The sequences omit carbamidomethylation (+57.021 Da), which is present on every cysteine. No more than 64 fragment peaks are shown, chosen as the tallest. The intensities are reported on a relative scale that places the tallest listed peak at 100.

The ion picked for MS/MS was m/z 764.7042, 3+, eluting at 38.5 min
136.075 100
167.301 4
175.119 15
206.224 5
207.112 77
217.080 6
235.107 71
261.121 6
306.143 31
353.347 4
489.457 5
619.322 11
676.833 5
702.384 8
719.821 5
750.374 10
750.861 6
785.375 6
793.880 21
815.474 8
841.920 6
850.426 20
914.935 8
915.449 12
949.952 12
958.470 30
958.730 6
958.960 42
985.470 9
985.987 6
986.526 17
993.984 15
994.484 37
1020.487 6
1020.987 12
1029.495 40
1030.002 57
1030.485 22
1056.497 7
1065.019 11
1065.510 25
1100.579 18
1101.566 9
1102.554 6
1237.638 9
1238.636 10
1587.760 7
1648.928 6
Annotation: 175.119 [y1]; 702.384 [y6]; 815.474 [y7]; 986.526 [y9]; 1100.579 [y10]; 1237.638 [y11]; 619.322 [y11++]; 676.833 [y12++]; 750.374 [y13++]; 793.880 [y14++]; 850.426 [y15++]; 914.935 [y16++]; 958.470 [y17++]; 993.984 [y18++]; 1029.495 [y19++]; 1065.019 [y20++]; 235.107 [b2]; 306.143 [b3]; 785.375 [y14-NH3++]; 841.920 [y15-NH3++]; 949.952 [y17-NH3++]; 985.470 [y18-NH3++]; 1020.487 [y19-H2O++]; 1020.987 [y19-NH3++]; 1056.497 [y20-NH3++]; 207.112 [a2]; 217.080 [int. SE]; 136.075 [imm. Y]; 1030.002 [y19++ 13C]; 1238.636 [y11 13C]
Possible peptides:
1. YAAASELSFDHNGNLNTNVVR	0.99
Molecular formula: C98H150N30O34
Precursor error: -1.0 ppm
Explained intensity: 76%
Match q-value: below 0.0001
Organism: Caenorhabditis elegans
Observed mass: 2291.091 Da
Stretches of unproven order: G13-N14, N16-V20

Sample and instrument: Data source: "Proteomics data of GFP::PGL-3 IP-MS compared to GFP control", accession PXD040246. The specimen is from Caenorhabditis elegans. The sample: material: embryos; treatment: heat stress (26 °C); extract: GFP-Trap immunoprecipitation. Peptides were produced with trypsin as the protease. Instrument and fragmentation method: Orbitrap Exploris 480, HCD.